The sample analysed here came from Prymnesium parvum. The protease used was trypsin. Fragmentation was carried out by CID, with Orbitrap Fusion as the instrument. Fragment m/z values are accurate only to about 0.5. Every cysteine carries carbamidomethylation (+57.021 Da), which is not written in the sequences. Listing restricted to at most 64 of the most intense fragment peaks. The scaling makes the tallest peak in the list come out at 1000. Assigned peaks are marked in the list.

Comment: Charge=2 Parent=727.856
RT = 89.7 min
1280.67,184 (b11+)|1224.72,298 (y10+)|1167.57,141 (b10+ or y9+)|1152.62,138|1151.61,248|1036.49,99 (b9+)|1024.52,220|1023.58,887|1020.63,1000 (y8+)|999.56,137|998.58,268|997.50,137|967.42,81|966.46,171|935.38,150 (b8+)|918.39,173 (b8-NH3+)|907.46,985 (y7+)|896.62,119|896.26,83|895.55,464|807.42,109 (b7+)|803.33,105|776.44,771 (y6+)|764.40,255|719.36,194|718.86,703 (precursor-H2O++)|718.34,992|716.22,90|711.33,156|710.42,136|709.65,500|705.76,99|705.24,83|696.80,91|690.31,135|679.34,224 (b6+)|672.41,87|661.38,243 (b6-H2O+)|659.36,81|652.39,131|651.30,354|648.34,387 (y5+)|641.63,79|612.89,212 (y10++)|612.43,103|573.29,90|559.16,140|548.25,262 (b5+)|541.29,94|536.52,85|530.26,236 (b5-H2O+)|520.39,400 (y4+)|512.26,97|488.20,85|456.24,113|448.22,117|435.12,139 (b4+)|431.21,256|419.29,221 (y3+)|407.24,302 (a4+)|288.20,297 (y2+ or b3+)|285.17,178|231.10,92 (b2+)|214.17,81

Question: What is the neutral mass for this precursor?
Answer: It comes to 1453.697 Da, via (m/z − 1.00728) × 2.

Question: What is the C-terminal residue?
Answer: R (arginine).

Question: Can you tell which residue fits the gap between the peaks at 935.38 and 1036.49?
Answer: Gap of 101.11 observed, consistent with residue mass 101.05 for threonine (T).

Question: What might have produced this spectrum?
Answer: TEGFLMQQTMLR (prob. 99%)

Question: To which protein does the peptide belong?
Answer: lactoylglutathione lyase (AB1Y20_004699, A0AB34IZJ3), residues 60 to 71.

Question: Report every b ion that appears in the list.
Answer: b2, b4, b5, b6, b7, b8, b9 and b11.

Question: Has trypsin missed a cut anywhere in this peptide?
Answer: No.

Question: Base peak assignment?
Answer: The m/z 1020.63 peak is y8+, meaning the last 8 residues (LMQQTMLR), charge 1+.